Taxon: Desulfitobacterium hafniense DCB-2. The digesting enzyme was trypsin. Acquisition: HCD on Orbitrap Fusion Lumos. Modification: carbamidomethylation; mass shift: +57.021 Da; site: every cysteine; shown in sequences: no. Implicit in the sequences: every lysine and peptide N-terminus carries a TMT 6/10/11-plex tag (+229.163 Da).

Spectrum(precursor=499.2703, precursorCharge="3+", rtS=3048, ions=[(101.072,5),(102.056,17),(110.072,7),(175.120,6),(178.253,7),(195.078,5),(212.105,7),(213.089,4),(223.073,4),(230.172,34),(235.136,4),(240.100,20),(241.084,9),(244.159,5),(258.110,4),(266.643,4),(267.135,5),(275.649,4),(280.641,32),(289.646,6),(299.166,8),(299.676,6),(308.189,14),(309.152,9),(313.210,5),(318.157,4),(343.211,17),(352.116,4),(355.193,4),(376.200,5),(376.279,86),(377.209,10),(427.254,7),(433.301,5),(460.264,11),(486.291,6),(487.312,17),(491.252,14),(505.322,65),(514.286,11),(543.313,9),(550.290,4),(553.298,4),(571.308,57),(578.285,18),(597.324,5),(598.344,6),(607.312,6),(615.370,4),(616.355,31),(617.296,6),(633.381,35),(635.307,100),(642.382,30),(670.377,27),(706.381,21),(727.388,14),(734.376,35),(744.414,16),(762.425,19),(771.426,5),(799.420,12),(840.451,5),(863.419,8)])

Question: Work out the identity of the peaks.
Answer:
376.28 y1
505.32 y2
633.38 y3
762.43 y4
377.21 b1
491.25 b2
578.29 b3
635.31 b4
734.38 b5
863.42 b6
487.31 y2-H2O
244.16 y2-H2O++
615.37 y3-H2O
616.36 y3-NH3
308.19 y3-H2O++
744.41 y4-H2O
427.25 b2-CH4SO
514.29 b3-CH4SO
571.31 b4-CH4SO
617.30 b4-H2O
670.38 b5-CH4SO
799.42 b6-CH4SO
550.29 a3
607.31 a4
706.38 a5
240.10 EQ-H2O internal
258.11 EQ internal
101.07 Imm-Q
102.06 Imm-E
230.17 tag ion

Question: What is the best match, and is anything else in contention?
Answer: M[Oxidation]NSGVEQEK (prob. 0.99)

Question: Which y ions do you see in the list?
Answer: y1, y2, y3 and y4.